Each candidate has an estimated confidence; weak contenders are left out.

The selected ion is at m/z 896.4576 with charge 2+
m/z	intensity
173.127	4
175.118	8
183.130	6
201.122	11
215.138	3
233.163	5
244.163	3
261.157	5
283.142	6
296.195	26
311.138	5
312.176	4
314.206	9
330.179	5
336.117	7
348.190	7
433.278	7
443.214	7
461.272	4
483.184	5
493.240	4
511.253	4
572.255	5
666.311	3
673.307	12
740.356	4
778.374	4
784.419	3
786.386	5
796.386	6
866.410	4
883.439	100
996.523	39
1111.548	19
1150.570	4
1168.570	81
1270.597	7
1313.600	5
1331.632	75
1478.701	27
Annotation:
* 883.439 = y7
* 1168.570 = y10
* 1331.632 = y11
* 996.523 = y8
* 1478.701 = y12
* 296.195 = b3-H2O
* 1111.548 = y9
* 673.307 = y5
* 201.122 = b2
* 314.206 = b3
* 175.118 = y1
* 433.278 = a4
* 348.190 = int SLF
* 443.214 = y3
* 336.117 = int YGD
* 283.142 = int FY-CO
* 796.386 = b7
* 483.184 = int FYGD
* 233.163 = int LF-CO
* 311.138 = int FY
* 572.255 = y4
* 786.386 = y6
* 261.157 = int LF
* 330.179 = int SLF-H2O
* 461.272 = b4
* 866.410 = y7-NH3
* 173.127 = a2
* 312.176 = y2
* 1150.570 = y10-H2O
* 511.253 = int SLFY
* 778.374 = b7-H2O
* 215.138 = int IT
Suggested sequence: LSLFYGDLPITEMHR
Match confidence: almost certain
Modified residues: none | Calculated monoisotopic mass: 1790.9025 Da | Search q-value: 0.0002 | Source protein: Small ribosomal subunit protein uS4m (RPS4, Q31708) | Order taken from the database: L1-S2

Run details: The sample material stems from Arabidopsis thaliana. Digestion was done with trypsin.